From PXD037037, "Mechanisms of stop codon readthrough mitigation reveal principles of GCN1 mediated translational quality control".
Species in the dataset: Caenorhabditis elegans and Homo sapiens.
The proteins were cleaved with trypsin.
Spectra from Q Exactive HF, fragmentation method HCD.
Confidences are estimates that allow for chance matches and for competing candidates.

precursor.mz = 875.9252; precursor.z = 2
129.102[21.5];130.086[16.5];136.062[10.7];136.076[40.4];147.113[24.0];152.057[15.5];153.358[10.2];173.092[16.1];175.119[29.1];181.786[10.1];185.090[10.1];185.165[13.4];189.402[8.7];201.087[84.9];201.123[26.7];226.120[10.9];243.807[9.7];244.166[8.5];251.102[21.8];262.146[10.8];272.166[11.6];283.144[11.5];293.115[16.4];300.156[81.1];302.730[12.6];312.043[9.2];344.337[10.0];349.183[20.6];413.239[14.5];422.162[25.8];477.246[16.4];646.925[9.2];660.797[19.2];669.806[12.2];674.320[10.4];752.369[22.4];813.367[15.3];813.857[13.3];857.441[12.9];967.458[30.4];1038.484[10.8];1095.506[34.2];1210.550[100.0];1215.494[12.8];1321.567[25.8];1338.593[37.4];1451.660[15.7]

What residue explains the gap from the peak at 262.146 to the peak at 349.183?
They sit 87.037 apart, and that matches serine (S) (residue mass 87.032).

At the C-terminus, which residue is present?
Arginine, i.e. R.

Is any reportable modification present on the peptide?
Yes: deamidation on N6.

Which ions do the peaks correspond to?
1210.55 → y11
201.09 → b2
300.16 → b3
1338.59 → y12
1095.51 → y10
967.46 → y8
175.12 → y1
1321.57 → y12-NH3
752.37 → y6
349.18 → y3
660.80 → y12-H2O^2
477.25 → y4
173.09 → a2
413.24 → b4
669.81 → y12^2
1038.48 → y9
262.15 → y2

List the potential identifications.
{"AEVLQN[Deamidated]GASQFQQSSR": "99%"}

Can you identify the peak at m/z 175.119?
The ion y1 accounts for m/z 175.119: the last residue (R), charge 1+.

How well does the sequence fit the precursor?
Since the calculated m/z is 875.9214, the error works out to +4.4 ppm.

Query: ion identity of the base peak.
Assignment for m/z 1210.550: y11, i.e. the last 11 residues (NGASQFQQSSR), charge 1+.

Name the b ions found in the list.
b2, b3 and b4.